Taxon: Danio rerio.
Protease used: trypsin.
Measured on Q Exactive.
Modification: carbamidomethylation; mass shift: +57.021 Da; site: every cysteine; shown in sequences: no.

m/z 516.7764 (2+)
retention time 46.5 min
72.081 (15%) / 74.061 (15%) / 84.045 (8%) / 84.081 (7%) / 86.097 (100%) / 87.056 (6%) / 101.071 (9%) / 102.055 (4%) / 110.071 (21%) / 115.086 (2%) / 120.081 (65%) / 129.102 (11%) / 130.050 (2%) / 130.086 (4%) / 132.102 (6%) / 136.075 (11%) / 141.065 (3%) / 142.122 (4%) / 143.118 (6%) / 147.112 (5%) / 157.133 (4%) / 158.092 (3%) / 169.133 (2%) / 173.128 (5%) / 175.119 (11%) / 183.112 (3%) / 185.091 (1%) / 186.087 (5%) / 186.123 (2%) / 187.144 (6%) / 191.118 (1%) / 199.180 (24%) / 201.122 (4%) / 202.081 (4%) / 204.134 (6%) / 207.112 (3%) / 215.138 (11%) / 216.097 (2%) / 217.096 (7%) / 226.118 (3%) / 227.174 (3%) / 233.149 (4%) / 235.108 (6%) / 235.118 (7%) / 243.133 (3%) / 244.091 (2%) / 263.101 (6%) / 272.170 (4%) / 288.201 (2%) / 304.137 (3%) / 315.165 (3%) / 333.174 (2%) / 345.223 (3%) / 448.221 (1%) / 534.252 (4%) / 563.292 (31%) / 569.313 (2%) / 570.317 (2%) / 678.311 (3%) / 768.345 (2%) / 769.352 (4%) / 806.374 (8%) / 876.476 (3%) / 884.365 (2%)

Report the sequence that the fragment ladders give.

Taking the precursor at m/z 516.7764 with its charge of 2+, we get a neutral mass of 1031.538 Da.

y ions read from the C-terminal end; the starting point is water plus a proton (19.018):
y1 175.119: +156.101 = R
y 563.292: +388.173 = a stretch that the mass alone does not identify
y 678.311: +115.019 = D
y 806.374: +128.063 = Q
Going from the last y ion to the whole peptide (MH+): 226.17 = possibly L/I + L/I

Putting the steps together: {226.17}QD{388.173}R. This is not a full sequence.

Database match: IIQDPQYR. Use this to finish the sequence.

II weighs 226.168, for the gap of 226.17.
PQY weighs 388.175, for the gap of 388.173.
The peptide's calculated mass is 1031.540 Da.

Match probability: 0.90
Assignments: [(86.097, "imm(L/I)"), (563.292, "y(4)"), (199.180, "a(2)"), (175.119, "y(1)"), (136.075, "imm(Y)"), (101.071, "imm(Q)"), (806.374, "y(6)"), (84.045, "imm(Q-NH3)"), (227.174, "b(2)"), (678.311, "y(5)"), (158.092, "y(1)-NH3")]